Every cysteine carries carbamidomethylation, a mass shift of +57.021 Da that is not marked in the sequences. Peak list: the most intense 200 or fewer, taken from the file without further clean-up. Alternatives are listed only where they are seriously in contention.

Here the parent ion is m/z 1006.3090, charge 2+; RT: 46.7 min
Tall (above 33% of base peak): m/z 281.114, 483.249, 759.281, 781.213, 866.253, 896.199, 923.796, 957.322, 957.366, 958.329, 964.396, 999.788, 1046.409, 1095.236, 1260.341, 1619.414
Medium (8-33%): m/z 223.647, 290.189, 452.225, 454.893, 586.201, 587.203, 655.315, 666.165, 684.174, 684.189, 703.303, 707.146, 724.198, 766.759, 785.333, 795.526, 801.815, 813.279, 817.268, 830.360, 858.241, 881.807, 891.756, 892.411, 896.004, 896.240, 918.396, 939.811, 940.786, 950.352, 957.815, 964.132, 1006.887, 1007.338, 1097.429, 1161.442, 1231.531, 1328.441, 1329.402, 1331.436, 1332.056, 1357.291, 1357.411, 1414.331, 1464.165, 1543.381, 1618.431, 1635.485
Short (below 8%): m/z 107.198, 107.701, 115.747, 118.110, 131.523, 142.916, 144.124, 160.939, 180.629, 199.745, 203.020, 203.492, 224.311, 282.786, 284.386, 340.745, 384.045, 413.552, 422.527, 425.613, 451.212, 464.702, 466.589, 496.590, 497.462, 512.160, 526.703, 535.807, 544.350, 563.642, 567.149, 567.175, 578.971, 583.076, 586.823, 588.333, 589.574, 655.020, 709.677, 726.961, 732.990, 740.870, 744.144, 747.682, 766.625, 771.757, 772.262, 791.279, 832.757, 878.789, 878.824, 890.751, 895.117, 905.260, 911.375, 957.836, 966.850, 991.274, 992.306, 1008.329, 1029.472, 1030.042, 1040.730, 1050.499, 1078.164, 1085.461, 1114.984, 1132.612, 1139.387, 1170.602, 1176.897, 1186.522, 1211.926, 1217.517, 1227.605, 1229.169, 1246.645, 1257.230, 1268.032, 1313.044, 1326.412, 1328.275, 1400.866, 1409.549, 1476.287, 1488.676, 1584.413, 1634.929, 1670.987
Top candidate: EES(ph)EES(ph)DEDM(ox)GFGLFD
Match probability: 0.99
Molecular formula: C76H108N16O42P2S
Backbone bonds with an ion: 9 of 15
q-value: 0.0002
Measured neutral mass: 2010.603 Da
What each peak is: 281.11 [y2], 957.32 [p-H3PO4++], 1046.41 [y9], 1095.24 [b8], 1161.44 [y10], 684.17 [b5], 655.32 [y6], 1414.33 [b11], 586.20 [b5-H3PO4], 666.17 [b5-H2O], 1543.38 [b12-H2O], 1328.44 [y11], 1357.29 [b10], 1618.43 [b13], 451.21 [y4]

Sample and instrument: The analysed material came from Homo sapiens. Sample details: strain: HEK293T; material: cell lysate; extract: TiO2 phosphopeptide enrichment. Digested with trypsin.